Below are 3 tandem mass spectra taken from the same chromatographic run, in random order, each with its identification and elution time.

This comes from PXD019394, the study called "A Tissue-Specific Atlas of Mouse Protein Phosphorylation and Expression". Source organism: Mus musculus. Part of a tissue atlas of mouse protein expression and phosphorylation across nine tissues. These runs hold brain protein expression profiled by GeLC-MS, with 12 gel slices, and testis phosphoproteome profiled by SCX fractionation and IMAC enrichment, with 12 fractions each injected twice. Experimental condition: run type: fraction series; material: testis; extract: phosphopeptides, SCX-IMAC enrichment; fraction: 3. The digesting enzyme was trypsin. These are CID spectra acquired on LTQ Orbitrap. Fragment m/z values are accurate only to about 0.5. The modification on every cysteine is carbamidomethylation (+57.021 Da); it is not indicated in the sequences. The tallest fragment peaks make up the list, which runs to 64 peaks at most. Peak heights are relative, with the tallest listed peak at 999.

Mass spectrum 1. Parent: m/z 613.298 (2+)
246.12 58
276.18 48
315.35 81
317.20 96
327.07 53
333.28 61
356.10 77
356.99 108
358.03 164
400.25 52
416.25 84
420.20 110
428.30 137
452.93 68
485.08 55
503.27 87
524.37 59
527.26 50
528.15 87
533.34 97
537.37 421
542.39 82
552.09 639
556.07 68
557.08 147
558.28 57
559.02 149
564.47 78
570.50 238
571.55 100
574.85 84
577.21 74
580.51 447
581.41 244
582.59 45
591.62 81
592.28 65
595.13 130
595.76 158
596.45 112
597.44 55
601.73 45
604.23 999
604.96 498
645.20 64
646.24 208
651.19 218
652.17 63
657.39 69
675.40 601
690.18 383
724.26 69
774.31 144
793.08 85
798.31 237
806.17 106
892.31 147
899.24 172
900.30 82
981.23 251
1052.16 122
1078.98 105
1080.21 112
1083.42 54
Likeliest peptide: (+43.01)-VIATFACSGEK, 0.90
Ions assigned: y2+ = 276.18, b3+ = 327.07, y3+ = 333.28, a4+ = 400.25, y4+ = 420.20, b4+ = 428.30, y10++ = 542.39, y5+ = 580.51, precursor-H2O++ = 604.23, b6+ = 646.24, y6+ = 651.19, y6+ iso1 = 652.17, y7+ = 798.31, b7+ = 806.17, y8+ = 899.24, y8+ iso1 = 900.30, y10+ = 1083.42
Recorded at 52.2 min

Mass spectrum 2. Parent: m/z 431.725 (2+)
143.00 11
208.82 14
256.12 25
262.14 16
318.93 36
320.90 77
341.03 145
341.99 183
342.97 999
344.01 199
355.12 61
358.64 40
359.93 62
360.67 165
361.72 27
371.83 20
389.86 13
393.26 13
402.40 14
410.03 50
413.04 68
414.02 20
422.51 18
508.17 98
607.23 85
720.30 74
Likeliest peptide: (+43.01)-VLVDMSR, 0.90
Ions assigned: b1+ = 143.00, b2+ = 256.12, y2+ = 262.14, b3+ = 355.12, y6++ = 360.67, y4+ = 508.17, y5+ = 607.23, y6+ = 720.30
Recorded at 48.3 min

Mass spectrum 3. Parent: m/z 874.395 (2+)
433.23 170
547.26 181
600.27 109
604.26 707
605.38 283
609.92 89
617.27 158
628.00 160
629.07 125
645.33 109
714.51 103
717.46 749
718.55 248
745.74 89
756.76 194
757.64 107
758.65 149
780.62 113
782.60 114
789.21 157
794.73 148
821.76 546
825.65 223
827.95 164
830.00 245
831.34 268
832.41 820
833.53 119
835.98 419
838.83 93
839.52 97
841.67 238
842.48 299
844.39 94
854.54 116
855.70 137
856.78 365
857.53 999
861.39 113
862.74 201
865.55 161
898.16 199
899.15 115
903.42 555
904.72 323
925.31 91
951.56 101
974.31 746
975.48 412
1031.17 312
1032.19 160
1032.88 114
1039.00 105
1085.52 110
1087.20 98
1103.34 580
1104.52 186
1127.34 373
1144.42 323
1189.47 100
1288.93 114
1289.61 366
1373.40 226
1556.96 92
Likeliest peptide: LGSSNWEAADLGNEER, 0.99
Ions assigned: y3+ = 433.23, y4+ = 547.26, y5+ = 604.26, y5+ iso1 = 605.38, a6+ = 617.27, b6+ = 645.33, y6+ = 717.46, y6+ iso1 = 718.55, y13++ = 745.74, y7+ = 832.41, y7+ iso1 = 833.53, precursor-H2O++ = 865.55, y8+ = 903.42, y9+ = 974.31, y9+ iso1 = 975.48, y10-H2O+ = 1085.52, y10+ = 1103.34, y10+ iso1 = 1104.52, b11+ = 1144.42, y11+ = 1289.61
Recorded at 42.0 min